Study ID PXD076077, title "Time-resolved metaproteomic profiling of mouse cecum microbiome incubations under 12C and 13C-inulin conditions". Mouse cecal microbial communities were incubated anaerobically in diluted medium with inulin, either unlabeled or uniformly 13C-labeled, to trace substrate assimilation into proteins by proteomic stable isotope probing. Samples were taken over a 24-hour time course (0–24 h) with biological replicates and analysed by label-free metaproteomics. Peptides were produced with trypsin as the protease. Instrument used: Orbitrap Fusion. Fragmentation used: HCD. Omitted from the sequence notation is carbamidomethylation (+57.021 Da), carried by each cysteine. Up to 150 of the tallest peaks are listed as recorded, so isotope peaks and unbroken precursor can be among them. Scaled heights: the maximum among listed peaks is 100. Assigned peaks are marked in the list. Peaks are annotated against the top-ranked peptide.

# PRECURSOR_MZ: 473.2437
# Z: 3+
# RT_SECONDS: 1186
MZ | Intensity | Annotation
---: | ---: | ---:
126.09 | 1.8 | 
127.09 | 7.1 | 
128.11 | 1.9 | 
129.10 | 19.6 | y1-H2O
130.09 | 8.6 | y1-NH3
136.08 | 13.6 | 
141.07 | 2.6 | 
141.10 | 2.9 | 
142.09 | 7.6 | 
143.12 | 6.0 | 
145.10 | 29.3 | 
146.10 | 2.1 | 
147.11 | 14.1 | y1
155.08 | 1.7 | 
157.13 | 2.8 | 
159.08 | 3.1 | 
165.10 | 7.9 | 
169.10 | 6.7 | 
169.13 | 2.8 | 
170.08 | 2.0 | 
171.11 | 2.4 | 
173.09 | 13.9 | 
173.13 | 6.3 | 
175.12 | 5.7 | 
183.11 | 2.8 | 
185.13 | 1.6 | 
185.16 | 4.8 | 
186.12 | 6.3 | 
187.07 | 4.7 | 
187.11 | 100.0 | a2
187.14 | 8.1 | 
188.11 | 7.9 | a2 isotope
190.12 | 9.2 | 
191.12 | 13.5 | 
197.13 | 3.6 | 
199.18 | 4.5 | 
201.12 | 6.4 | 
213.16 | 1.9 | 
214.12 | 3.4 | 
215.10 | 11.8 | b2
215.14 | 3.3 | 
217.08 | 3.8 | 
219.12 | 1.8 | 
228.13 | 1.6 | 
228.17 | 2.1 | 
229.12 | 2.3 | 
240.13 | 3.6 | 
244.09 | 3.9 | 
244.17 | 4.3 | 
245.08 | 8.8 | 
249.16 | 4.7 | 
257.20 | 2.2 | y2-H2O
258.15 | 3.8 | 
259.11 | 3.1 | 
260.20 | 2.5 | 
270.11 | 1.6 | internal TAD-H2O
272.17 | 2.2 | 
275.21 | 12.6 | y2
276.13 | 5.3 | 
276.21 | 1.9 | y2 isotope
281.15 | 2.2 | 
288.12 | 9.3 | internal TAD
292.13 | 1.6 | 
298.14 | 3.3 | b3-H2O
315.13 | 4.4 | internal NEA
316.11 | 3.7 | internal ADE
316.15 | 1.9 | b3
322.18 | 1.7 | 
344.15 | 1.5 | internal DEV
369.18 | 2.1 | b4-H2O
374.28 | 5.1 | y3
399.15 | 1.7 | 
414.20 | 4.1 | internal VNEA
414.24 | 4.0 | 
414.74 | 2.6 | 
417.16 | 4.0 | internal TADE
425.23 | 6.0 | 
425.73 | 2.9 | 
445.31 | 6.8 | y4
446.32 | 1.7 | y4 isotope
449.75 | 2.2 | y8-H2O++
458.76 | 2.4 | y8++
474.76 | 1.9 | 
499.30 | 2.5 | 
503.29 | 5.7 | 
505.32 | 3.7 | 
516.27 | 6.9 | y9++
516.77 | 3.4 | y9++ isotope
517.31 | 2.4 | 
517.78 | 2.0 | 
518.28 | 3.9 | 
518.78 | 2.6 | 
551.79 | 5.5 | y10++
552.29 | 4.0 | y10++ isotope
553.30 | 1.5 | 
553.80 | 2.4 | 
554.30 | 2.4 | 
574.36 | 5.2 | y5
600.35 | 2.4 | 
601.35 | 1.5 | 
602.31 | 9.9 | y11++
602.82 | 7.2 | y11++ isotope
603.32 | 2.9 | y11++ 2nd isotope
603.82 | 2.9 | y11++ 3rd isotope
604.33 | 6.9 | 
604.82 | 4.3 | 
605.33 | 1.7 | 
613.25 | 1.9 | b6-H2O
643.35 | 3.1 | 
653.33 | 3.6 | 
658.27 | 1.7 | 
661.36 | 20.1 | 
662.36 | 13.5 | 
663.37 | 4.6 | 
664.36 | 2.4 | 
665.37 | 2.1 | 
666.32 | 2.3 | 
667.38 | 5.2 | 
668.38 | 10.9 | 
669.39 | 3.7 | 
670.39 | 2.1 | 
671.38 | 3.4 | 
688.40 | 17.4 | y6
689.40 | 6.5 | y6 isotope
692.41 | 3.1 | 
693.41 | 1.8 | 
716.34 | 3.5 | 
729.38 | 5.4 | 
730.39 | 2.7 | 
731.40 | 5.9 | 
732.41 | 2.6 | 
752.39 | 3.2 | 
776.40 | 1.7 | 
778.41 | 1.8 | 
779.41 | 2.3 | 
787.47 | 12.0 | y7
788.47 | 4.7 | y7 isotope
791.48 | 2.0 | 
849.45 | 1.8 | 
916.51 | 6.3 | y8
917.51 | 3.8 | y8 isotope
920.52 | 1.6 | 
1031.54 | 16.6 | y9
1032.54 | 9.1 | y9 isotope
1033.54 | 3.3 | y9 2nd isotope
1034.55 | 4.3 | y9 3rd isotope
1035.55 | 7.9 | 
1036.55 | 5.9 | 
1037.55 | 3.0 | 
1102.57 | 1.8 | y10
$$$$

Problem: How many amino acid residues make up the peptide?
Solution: It has 13 residues.

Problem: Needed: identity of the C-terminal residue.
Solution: Lysine, i.e. K.

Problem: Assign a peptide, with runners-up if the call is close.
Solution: {"DVTADEVNEAVKK": "99%"}

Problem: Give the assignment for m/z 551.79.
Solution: m/z 551.79 represents y10++, namely the last 10 residues (ADEVNEAVKK), charge 2+.

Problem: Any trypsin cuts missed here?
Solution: No cut occurred after K12, so the count is 1.